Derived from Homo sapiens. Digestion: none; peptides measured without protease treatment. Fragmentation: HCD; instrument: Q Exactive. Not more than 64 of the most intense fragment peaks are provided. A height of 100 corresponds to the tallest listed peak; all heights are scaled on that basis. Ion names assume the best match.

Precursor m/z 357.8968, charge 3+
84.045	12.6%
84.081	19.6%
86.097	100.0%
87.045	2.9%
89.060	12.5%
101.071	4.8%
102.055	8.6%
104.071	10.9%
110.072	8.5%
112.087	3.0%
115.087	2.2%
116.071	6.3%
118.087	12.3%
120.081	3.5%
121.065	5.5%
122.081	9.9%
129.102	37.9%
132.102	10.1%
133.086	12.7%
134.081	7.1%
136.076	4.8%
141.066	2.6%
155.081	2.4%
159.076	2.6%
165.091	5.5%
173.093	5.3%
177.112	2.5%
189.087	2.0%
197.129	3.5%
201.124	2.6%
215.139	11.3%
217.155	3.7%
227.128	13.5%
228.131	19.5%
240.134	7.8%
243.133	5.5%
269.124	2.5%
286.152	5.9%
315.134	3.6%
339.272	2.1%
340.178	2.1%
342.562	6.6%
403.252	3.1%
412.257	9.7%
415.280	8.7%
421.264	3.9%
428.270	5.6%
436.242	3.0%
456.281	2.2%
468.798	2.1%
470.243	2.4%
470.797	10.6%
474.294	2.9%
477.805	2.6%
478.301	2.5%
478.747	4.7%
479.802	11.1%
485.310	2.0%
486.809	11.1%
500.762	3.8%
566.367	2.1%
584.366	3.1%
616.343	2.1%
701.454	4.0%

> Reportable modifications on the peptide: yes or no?
No, none.

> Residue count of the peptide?
The peptide is 9 residues long.

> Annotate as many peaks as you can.
84.045 (imm. E-H2O) | 84.081 (imm. K-NH3) | 86.097 (imm. L/I) | 102.055 (imm. E) | 118.087 (y1) | 177.112 (b3-H2O++) | 215.139 (a2) | 217.155 (y2) | 243.133 (b2) | 415.280 (y7++) | 428.270 (b7++) | 456.281 (y4-H2O) | 468.798 (b8-H2O++) | 470.797 (y8-H2O++) | 474.294 (y4) | 477.805 (b8++) | 479.802 (y8++) | 485.310 (EKKV internal) | 701.454 (y6)

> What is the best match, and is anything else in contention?
LEKKVEKVV [99%]